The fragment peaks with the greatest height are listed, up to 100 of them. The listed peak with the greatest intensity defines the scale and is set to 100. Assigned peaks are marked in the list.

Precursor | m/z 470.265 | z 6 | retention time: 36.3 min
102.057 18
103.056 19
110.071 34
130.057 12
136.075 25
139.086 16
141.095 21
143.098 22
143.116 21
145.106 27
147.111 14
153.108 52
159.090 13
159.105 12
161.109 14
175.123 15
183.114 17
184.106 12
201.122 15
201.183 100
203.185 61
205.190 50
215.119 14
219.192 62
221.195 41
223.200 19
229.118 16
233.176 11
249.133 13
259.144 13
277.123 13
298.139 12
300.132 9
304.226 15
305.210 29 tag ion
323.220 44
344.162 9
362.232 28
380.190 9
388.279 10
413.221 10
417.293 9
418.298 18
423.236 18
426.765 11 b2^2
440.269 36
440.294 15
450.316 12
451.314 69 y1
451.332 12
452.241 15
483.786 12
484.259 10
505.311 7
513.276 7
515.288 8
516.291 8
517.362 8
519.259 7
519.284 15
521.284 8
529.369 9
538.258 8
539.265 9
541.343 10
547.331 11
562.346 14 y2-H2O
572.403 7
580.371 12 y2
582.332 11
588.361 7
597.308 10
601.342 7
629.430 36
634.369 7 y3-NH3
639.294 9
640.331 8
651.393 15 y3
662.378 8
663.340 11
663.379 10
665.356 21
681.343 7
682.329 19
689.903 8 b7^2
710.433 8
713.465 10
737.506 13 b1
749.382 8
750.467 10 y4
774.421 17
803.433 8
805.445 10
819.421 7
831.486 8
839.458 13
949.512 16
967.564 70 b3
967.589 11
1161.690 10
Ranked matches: {"[iTRAQ8plex]-K[iTRAQ8plex]DDPVTNLNNAFEVAEK[iTRAQ8plex]": "high"}
Modifications: an iTRAQ 8-plex tag on the N-terminus, an iTRAQ 8-plex tag on K1 and an iTRAQ 8-plex tag on K17; Chemical formula: C103[13C]21H202N31[15N]3O39; Monoisotopic mass: 2815.5484 Da; Share of listed intensity explained: 15%; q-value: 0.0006; Measured neutral mass: 2815.546 Da; Stretches of unproven order: P4-N7, L8-E13

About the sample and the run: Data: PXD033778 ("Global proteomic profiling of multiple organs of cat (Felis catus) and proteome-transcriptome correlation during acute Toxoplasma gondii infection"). Source organism: Felis catus. Conditions of this sample: time: 7 days post-infection. Digestion of the proteins employed trypsin. Source instrument: TripleTOF 5600.